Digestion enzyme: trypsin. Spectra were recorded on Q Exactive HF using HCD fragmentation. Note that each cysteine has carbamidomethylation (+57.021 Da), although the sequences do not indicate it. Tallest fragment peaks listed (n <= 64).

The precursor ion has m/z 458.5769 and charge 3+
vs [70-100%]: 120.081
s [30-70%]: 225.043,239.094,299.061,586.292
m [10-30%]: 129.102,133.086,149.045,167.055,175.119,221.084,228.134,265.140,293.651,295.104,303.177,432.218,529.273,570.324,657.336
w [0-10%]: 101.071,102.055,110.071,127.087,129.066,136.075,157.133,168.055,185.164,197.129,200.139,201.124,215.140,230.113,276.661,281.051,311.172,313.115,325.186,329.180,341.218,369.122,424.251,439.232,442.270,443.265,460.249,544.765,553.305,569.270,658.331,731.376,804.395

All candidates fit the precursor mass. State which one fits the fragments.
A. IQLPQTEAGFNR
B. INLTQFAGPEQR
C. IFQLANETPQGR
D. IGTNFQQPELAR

B
Totals of matched b and y ions: 1 for A, 13 for B, 1 for C and 1 for D.

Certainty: 0.99
Ion assignments:
  175.119 y(1) +R
  303.177 y(2) +Q
  432.218 y(3) +E
  529.273 y(4) +P
  265.140 y(4)++
  586.292 y(5) +G
  293.651 y(5)++
  657.336 y(6) +A
  804.395 y(7) +F
  228.134 b(2) +IN
  341.218 b(3) +L
  442.270 b(4) +T
  570.324 b(5) +Q
  569.270 y(5)-NH3
  424.251 b(4)-H2O
  553.305 b(5)-NH3
  200.139 a(2)
  129.066 internal-AG
  197.129 internal-LT-H2O
  215.140 internal-LT
  230.113 internal-TQ
  311.172 internal-NLT-H2O
  329.180 internal-NLT
  101.071 Q immonium
  102.055 E immonium
  120.081 F immonium